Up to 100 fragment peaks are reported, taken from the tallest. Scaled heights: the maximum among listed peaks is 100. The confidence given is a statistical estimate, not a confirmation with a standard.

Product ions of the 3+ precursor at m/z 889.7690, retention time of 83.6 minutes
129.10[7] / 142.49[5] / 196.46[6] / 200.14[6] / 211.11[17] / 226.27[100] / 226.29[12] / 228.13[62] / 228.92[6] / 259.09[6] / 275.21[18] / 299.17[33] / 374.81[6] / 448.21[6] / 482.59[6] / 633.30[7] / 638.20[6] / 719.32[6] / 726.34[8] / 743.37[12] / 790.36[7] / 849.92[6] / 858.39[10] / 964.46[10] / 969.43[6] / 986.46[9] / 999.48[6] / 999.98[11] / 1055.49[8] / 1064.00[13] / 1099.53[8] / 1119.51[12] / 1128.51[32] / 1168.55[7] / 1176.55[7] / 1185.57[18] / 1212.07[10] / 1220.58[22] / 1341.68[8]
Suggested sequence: VQALEEANNDLENKIQDW[Trp->Kynurenin]YDKK
Assignment confidence: 85%
Not ruled out: something else [15%]
Modified residues: oxidation to kynurenine on W18; Error: +1.0 ppm; Explained intensity: 62%; Cleavages seen: 12 of 21; Protein: Keratin, type I cytoskeletal 9 (KRT9, P35527); Neutral mass: 2666.285 Da; Residues whose order the peaks leave open: V1-Q2, A7-N9, D10-E12, N13-K14, W18-D20
Assigned peaks: 129.10 (y(1)-H2O) | 200.14 (a(2)) | 211.11 (b(2)-NH3) | 228.13 (b(2)) | 259.09 (EE internal) | 275.21 (y(2)) | 299.17 (b(3)) | 726.34 (y(5)-NH3) | 743.37 (y(5)) | 849.92 (y(13) 2+) | 858.39 (y(6)) | 969.43 (y(7)-NH3) | 986.46 (y(7)) | 999.48 (y(16) 2+) | 999.98 (y(16) 2+ M+1) | 1055.49 (y(17)-NH3 2+) | 1064.00 (y(17) 2+) | 1099.53 (y(8)) | 1119.51 (y(18)-H2O 2+) | 1128.51 (y(18) 2+) | 1176.55 (y(19)-NH3 2+) | 1212.07 (y(20)-NH3 2+) | 1220.58 (y(20) 2+) | 1341.68 (y(10))

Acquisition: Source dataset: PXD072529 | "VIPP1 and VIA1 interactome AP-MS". Organisms in this study: Synechocystis sp. PCC 6803 and Chlamydomonas reinhardtii. Sample details: extract: co-immunoprecipitation eluate, in-gel trypsin digest. Digestion of the proteins employed trypsin. The fragments were produced by HCD.